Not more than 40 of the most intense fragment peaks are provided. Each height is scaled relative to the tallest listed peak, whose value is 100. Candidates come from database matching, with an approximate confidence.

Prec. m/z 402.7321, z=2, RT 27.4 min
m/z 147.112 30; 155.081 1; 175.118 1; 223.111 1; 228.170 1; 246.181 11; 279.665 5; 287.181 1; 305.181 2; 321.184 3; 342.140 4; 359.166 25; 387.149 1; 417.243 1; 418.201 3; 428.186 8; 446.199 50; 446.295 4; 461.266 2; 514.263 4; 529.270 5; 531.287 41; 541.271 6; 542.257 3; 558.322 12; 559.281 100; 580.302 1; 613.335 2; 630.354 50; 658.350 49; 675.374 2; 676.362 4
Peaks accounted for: 147.112 -> y1, 228.170 -> y2-H2O, 246.181 -> y2, 342.140 -> b3-NH3, 359.166 -> b3, 418.201 -> a4, 428.186 -> b4-H2O, 446.199 -> b4, 446.295 -> y4, 531.287 -> a5, 541.271 -> b5-H2O, 542.257 -> b5-NH3, 559.281 -> b5, 630.354 -> a6, 658.350 -> b6
Suggested sequence: RSDSLVK 95%
Molecular formula: C33H61N11O12; Monoisotopic mass: 803.4501 Da; Mass error: -0.6 ppm; Bonds covered: 4 of 6; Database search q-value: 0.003; Neutral mass: 803.450 Da; Peptide ends: one end was not made by the enzyme

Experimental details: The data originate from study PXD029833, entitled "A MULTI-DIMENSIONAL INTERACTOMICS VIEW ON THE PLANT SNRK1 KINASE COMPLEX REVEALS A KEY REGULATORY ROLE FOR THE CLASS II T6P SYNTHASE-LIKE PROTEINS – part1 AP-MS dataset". The sample was prepared from Arabidopsis thaliana. Enzyme used for proteolysis: trypsin.